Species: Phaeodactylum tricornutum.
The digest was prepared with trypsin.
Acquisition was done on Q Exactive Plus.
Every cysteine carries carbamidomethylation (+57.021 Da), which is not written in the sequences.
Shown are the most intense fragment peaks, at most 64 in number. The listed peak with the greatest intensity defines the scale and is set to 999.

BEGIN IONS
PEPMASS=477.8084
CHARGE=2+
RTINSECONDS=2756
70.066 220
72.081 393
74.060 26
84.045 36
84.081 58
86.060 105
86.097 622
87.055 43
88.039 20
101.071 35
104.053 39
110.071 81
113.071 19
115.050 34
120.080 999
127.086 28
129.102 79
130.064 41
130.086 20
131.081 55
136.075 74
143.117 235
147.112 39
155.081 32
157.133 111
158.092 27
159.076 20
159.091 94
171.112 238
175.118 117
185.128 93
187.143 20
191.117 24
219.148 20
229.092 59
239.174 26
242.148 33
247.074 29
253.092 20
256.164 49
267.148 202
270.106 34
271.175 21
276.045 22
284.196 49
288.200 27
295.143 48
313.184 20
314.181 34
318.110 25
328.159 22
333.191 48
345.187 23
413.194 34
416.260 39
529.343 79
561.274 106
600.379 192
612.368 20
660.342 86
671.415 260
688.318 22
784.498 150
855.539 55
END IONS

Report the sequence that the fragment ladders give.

The uncharged mass of the precursor at m/z 477.8084 (2+) is 953.602 Da.

Stepping through the y ions from the C-terminus, beginning from water plus a proton (19.018):
y1 175.118: +156.100 = R
y2 288.200: +113.082 = L/I
y3 416.260: +128.060 = Q
y4 529.343: +113.083 = L/I
y5 600.379: +71.036 = A
y6 671.415: +71.036 = A
y7 784.498: +113.083 = L/I
y8 855.539: +71.041 = A
Intact peptide (MH+) less the final y ion: 99.07 = V

b ladder (N-terminus first), start = proton (1.007):
b2 171.112: +170.105 = tentatively A + V, or G + L/I, order unknown
b3 284.196: +113.084 = L/I

The peptide that matches is VALAALQIR, with a calculated mass of 953.602 Da. The steps do not tell L from I, so the letters chosen there are not shown by the ladders.

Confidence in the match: secure, 99%
Ions assigned:
y1	175.118
y2	288.200
y3	416.260
y4	529.343
y5	600.379
y6	671.415
y7	784.498
y8	855.539
b2	171.112
b3	284.196
y1-NH3	158.092
y2-NH3	271.175
a2	143.117
int. AL-CO	157.133
int. AL	185.128
int. LQ	242.148
int. ALA	256.164
int. ALQ	313.184
V immonium	72.081
Q-NH3 immonium	84.045
L/I immonium	86.097
Q immonium	101.071